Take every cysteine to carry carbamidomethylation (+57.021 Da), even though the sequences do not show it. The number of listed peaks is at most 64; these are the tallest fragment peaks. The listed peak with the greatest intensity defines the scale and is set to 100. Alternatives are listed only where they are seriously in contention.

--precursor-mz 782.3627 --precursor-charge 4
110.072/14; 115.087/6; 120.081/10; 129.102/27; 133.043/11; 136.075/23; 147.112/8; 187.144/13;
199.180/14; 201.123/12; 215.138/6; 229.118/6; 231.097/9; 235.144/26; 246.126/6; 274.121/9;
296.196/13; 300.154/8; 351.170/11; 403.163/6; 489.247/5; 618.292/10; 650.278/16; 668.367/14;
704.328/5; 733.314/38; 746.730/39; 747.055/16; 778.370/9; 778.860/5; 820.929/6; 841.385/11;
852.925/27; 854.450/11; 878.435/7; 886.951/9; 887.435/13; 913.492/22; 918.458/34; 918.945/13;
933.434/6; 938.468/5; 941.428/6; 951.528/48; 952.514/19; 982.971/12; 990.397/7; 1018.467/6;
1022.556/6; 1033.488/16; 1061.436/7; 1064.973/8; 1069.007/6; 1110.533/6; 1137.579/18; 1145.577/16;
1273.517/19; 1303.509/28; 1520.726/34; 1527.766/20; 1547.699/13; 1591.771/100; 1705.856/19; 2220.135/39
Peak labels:
110.07	H immonium
129.10	y1-H2O
133.04	C(cam) immonium
136.08	Y immonium
147.11	y1
187.14	int LT-CO
201.12	int ID-CO
215.14	int LT
229.12	int ID
231.10	int TE
246.13	int CL-CO
274.12	int CL
300.15	int AID
351.17	y3
403.16	int CLE
489.25	b4
618.29	b5
650.28	y6
704.33	y12^2
733.31	b6
778.37	y7
820.93	y15-CH4SO^2
852.93	y15^2
918.46	y16^2
941.43	y8
982.97	y17^2
990.40	b8
1033.49	y18^2
1061.44	b9
1069.01	y19^2
1273.52	b11-H2O
1520.73	y13
1527.77	y14-CH4SO
1591.77	y14
Match: KSCLEDPCATEMLAIDLTHYKPSDM(+15.99)GK
Probability correct: 99%
Modifications: oxidation on M25 | Molecular formula: C131H212N34O46S4 | Calculated mass: 3125.4178 Da | Precursor mass error: +1.3 ppm | Bonds covered: 16 of 26 | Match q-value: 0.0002 | Organism: Drosophila melanogaster | Neutral mass: 3125.422 Da | Order not shown by the fragments: K1-L4, P7-C8, D16-H19, P22-D24, M25-G26

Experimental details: The sample was prepared from Drosophila melanogaster. Conditions of this sample: strain: w1118; material: sperm from seminal vesicles; time: 7 days old; medium: cornmeal medium. Digestion was done with trypsin. Instrument of acquisition: Q Exactive.